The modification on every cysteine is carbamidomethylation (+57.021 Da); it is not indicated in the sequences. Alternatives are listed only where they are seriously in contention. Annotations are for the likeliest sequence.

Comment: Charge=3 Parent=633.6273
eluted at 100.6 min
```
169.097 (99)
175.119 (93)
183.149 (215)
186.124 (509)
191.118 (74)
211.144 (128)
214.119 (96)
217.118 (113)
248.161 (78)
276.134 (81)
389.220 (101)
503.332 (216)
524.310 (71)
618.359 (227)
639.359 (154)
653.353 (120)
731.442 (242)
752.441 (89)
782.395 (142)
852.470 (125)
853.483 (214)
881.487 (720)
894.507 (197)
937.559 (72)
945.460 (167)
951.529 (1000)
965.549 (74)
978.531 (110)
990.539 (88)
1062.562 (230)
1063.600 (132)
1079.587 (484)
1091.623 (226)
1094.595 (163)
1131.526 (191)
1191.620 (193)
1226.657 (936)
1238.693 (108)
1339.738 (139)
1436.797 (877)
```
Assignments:
248.161,y2
524.310,y4
653.353,y5
782.395,y6
945.460,y7
1131.526,y9
191.118,a2
Proposed peptide: AFYSDALGEYEEYITK (90%)
Elemental formula: C88H123N17O30; Calculated monoisotopic mass: 1897.8622 Da; Precursor mass error: -1.1 ppm; Explained intensity: 9%; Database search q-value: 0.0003; Observed mass: 1897.860 Da

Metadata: Enzyme used for proteolysis: trypsin. Spectra from Orbitrap Fusion Lumos.